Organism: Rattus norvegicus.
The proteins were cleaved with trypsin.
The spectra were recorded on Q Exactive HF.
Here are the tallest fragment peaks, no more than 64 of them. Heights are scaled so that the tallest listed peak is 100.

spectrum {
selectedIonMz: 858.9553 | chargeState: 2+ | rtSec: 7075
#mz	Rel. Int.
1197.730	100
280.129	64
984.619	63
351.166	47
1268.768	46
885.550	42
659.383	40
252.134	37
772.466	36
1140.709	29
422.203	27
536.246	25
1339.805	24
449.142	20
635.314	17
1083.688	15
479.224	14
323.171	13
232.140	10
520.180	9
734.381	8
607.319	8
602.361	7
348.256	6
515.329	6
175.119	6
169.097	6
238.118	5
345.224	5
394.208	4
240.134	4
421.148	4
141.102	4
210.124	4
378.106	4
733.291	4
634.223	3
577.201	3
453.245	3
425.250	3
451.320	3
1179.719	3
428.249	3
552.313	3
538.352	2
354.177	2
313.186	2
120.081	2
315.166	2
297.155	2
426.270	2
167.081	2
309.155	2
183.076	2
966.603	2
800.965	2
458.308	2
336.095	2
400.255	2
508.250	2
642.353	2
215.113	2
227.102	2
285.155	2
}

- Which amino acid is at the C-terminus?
  The residue is arginine (R).

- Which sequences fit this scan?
  (ac)-AS(ph)PAAGGVVIIGSGLIGR, 99%

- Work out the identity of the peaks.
  PA-CO internal = 141.102; PA internal = 169.097; y1 = 175.119; b2-H3PO4 = 183.076; y2-NH3 = 215.113; y2 = 232.140; PAA internal = 240.134; b3-H3PO4 = 280.129; AGGV internal = 285.155; PAAG internal = 297.155; GGVV internal = 313.186; IGSG internal = 315.166; S(ph)PA internal = 336.095; y3 = 345.224; b4-H3PO4 = 351.166; PAAGG internal = 354.177; b3 = 378.106; a4 = 421.148; b5-H3PO4 = 422.203; b4 = 449.142; PAAGGV internal = 453.245; y4 = 458.308; b6-H3PO4 = 479.224; y5 = 515.329; b5 = 520.180; b7-H3PO4 = 536.246; b6 = 577.201; y6 = 602.361; b7 = 634.223; b8-H3PO4 = 635.314; y7-NH3 = 642.353; y7 = 659.383; b8 = 733.291; b9-H3PO4 = 734.381; y8 = 772.466; y9 = 885.550; y10-H2O = 966.603; y10 = 984.619; y11 = 1083.688; y12 = 1140.709; y13-H2O = 1179.719; y13 = 1197.730; y14 = 1268.768; y15 = 1339.805